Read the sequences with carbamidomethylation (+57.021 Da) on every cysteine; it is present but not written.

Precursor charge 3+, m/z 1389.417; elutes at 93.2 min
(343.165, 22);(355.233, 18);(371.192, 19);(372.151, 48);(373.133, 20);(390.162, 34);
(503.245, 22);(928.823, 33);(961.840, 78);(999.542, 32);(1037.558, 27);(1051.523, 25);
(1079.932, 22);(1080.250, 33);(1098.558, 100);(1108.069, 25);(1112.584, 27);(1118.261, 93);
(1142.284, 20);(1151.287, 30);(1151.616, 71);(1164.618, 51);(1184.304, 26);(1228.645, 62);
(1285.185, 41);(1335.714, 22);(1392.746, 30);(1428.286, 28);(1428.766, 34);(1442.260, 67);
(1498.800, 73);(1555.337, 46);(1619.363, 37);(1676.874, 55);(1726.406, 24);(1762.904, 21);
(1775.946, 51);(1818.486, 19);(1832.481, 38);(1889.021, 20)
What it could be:
- DARPLGYPLDRPIHNEQELLQLTNVLLQDVVIIQEN (0.90)
Elemental formula: C185H301N51O58; Calculated monoisotopic mass: 4165.2172 Da; Matched intensity: 60%; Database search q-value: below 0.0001; Protein: Fat-body protein 1 (Fbp1, Q04691); Species: Drosophila melanogaster; Measured neutral mass: 4165.229 Da; Order taken from the database: D1-D10, R11-E18, Q34-N36
Peak labels: 1098.56: b10; 1498.80: b26^2; 1442.26: b25^2; 1228.65: b21^2; 1676.87: b29^2; 1164.62: b20^2; 1775.95: b31^2; 372.15: y3-H2O; 1555.34: b27^2; 1285.19: b22^2; 1832.48: b32^2; 1619.36: b28^2; 390.16: y3; 1392.75: b24^2; 1051.52: b18^2; 1108.07: b19^2; 1726.41: b30^2; 1335.71: b23^2; 503.25: y4; 1889.02: b33^2; 373.13: y3-NH3; 371.19: int QEL; 355.23: int LLQ

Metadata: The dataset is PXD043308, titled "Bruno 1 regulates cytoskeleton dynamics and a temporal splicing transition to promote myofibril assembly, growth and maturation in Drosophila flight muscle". The biological source of the sample is Drosophila melanogaster. Sample conditions: material: flight muscle. The digestion used trypsin. Instrument: Q Exactive HF; fragmentation: HCD.